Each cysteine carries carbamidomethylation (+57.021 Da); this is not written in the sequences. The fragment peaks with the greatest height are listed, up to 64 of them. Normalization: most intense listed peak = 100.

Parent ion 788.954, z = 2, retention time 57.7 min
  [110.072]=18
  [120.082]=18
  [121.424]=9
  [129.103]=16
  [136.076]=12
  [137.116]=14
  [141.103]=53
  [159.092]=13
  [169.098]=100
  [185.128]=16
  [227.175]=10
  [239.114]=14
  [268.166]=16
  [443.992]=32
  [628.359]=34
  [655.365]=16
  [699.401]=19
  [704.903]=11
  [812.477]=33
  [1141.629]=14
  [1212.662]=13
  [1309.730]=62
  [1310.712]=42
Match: APVPASELLASGVLSR[+10.0083]
Conf.: 99%
Calculated monoisotopic mass: 1575.8860 Da | Backbone bonds with an ion: 8 of 15 | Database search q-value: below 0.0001
Peak assignments:
141.103  a2
169.098  b2
185.128  y1
227.175  internal LL
268.166  b3
628.359  y6
655.365  y13^2
699.401  y7
704.903  y14^2
812.477  y8
1141.629  y11
1212.662  y12
1309.730  y13

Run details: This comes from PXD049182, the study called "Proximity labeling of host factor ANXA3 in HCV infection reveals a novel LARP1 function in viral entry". Sample conditions: organism: Homo sapiens; hepatitis C virus; strain: Huh7.5; material: cell lysate streptavidin pull-down; extract: biotinylated proteins, streptavidin enrichment, in-gel trypsin digest. The sample was digested using trypsin. Peptides were fragmented with HCD and the spectra were recorded on Q Exactive.